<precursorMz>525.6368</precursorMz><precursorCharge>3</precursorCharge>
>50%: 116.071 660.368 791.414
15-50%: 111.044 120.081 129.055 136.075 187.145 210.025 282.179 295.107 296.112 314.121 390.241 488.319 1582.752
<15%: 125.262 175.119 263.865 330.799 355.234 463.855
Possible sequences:
1. YLLLPALMGDLSIR | fairly high, 90%
Modifications: none; Elemental formula: C73H123N17O19S; Precursor mass error: -1.0 ppm; Matched intensity: 46%; Backbone bonds with an ion: 5 of 13; Species: Nematostella vectensis; Neutral mass: 1573.889 Da; Order not fixed by the main ion series: Y1-L3, L4-L7, G9-D10, L11-I13
Identified fragments: y1 at 175.119, y4 at 488.319, y6 at 660.368, y7 at 791.414, b3 at 390.241, int LPA at 282.179, imm(Y) at 136.075

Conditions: The origin of the sample is Nematostella vectensis. The digesting enzyme was trypsin. The experiment used Q Exactive as its mass spectrometer. The software merged each recognised isotope cluster into one peak at charge 1.